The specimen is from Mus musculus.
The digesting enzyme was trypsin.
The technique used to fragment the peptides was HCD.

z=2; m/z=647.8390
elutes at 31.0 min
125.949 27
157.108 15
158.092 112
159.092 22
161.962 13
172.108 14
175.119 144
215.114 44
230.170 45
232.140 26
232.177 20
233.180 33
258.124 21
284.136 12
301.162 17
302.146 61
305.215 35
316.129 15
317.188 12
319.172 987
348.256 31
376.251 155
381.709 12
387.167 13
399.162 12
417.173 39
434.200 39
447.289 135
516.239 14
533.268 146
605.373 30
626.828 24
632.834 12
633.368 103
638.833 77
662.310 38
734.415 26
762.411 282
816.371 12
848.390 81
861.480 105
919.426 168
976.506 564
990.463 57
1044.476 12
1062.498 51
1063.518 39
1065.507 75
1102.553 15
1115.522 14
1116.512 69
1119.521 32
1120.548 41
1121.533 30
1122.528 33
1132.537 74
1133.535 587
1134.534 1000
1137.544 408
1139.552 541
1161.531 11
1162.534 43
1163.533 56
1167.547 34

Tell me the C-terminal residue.
Arginine, i.e. R.

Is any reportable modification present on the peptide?
Yes. On the peptide: a TMTpro tag on the N-terminus.

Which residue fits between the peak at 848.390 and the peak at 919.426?
It works out to 71.036, which fits alanine (A) (residue mass 71.037).

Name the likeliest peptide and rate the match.
[TMTpro]-AAWEVDSGR, 99%

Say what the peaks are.
319.172: y3, 976.506: b6, 762.411: b4, 919.426: y8, 376.251: b1, 533.268: y5, 175.119: y1, 447.289: b2, 158.092: y1-NH3, 861.480: b5, 633.368: b3, 848.390: y7, 638.833: precursor-H2O++, 302.146: y3-NH3, 215.114: y2-NH3, 434.200: y4, 417.173: y4-NH3, 662.310: y6, 305.215: tag ion, 348.256: a1, 605.373: a3, 232.140: y2, 734.415: a4, 159.092: imm. W, 258.124: int(AW), 301.162: y3-H2O, 157.108: y1-H2O, 316.129: int(WE), 1102.553: b8-H2O, 516.239: y5-NH3, 387.167: int(AWE)

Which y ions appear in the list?
y1, y2, y3, y4, y5, y6, y7 and y8.

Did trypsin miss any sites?
Zero.

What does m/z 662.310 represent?
The ion y6 accounts for m/z 662.310: the last 6 residues (EVDSGR), charge 1+.

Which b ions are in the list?
b1, b2, b3, b4, b5 and b6.